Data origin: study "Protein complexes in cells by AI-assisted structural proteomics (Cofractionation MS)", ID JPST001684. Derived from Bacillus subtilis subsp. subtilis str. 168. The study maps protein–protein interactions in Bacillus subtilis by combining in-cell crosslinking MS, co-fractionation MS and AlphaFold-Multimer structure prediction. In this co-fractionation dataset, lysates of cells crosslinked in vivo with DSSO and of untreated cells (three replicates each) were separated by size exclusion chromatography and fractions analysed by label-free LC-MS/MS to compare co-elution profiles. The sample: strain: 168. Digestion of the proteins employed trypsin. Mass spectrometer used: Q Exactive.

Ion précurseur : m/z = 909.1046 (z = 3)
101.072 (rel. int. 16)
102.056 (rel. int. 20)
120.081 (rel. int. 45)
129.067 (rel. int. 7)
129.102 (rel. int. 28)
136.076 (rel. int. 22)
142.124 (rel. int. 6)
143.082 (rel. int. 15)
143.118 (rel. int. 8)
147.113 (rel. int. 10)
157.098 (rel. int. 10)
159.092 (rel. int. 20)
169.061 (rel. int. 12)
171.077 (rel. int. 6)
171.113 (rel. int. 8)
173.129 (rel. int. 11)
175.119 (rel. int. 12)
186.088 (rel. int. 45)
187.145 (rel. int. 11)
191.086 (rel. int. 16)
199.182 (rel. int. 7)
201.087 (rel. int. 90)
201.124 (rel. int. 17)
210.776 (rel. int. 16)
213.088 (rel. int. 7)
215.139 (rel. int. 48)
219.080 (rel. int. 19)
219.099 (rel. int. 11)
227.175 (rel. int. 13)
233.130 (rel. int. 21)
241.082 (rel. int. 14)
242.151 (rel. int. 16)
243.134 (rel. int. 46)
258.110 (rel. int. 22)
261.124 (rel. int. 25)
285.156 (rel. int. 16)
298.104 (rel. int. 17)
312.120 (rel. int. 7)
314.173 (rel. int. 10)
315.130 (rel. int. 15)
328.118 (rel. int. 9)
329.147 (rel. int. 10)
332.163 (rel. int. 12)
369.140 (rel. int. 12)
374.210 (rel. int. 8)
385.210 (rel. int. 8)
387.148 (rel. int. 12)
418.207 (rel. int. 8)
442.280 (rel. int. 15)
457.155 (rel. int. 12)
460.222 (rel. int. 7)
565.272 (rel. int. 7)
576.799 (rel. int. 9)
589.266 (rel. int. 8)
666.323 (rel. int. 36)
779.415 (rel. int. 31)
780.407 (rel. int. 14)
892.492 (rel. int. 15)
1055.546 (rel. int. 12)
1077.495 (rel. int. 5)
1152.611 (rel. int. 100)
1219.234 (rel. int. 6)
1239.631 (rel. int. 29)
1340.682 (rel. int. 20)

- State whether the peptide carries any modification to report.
  No.

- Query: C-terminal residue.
  That is arginine (R).

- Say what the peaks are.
  175.119 = y1, 418.207 = y3, 565.272 = y4, 666.323 = y5, 779.415 = y6, 892.492 = y7, 1055.546 = y8, 1152.611 = y9, 576.799 = y9^2, 1239.631 = y10, 1340.682 = y11, 219.080 = b2, 332.163 = b3, 460.222 = b4, 589.266 = b5, 191.086 = a2, 258.110 = int. EAG, 329.147 = int. QEA, 374.210 = int. PYI, 101.072 = Imm-Q, 102.056 = Imm-E, 120.081 = Imm-F, 136.076 = Imm-Y

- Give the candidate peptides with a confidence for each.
  - SMLQEAGYTVGTFTSPYIITFNER [0.90]

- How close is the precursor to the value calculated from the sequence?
  With a calculated m/z of 909.1108, the error comes to -6.8 ppm.